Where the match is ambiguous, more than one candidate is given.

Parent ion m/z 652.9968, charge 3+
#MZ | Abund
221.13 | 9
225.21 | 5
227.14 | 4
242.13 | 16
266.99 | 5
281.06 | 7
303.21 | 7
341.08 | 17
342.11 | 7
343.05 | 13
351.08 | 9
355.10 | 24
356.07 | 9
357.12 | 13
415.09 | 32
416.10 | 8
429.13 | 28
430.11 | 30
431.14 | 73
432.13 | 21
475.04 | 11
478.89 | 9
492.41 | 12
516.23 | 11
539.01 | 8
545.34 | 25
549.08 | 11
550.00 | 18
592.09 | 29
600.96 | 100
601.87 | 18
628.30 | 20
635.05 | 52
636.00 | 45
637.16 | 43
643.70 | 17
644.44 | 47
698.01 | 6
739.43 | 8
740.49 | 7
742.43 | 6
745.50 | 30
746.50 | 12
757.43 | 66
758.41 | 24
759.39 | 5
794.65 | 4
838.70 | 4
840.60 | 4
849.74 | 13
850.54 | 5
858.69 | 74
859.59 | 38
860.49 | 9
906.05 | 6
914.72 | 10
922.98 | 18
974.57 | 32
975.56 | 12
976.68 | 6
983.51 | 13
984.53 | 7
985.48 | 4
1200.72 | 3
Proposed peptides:
1. IQKEEEPEN(deam)NTVIEGVK [75%]
2. IQKEEEPENN(deam)TVIEGVK [25%]
Same sequence; the site is what is uncertain.
From protein: SWI/SNF complex subunit SWI3 (SWI3, P32591)
Protein positions: 166-182
Organism: Saccharomyces cerevisiae
Neutral mass: 1955.969 Da
Matched peaks for the first candidate: 225.21 (b2-NH3), 242.13 (b2), 303.21 (y3), 430.11 (y8²⁺), 478.89 (y9-H2O²⁺), 492.41 (b8²⁺), 545.34 (y5), 550.00 (b9²⁺), 600.96 (y11²⁺), 628.30 (b5), 644.44 (y6), 698.01 (b12-H2O²⁺), 739.43 (b6-H2O), 745.50 (y7), 746.50 (y7 M+1), 757.43 (b6), 758.41 (b6 M+1), 794.65 (y14²⁺), 858.69 (y15²⁺), 906.05 (b16²⁺), 974.57 (y9), 975.56 (y9 M+1), 983.51 (b8), 984.53 (b8 M+1), 1200.72 (y11)

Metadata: The sample analysed here came from Saccharomyces cerevisiae. Sample details: material: Snf2-GFP affinity purification; extract: GFP nanobody pull-down, in-gel trypsin digest. Digested with trypsin. The mass spectrometer was Orbitrap Fusion. Low-resolution MS/MS; allow 0.5 m/z on fragment masses.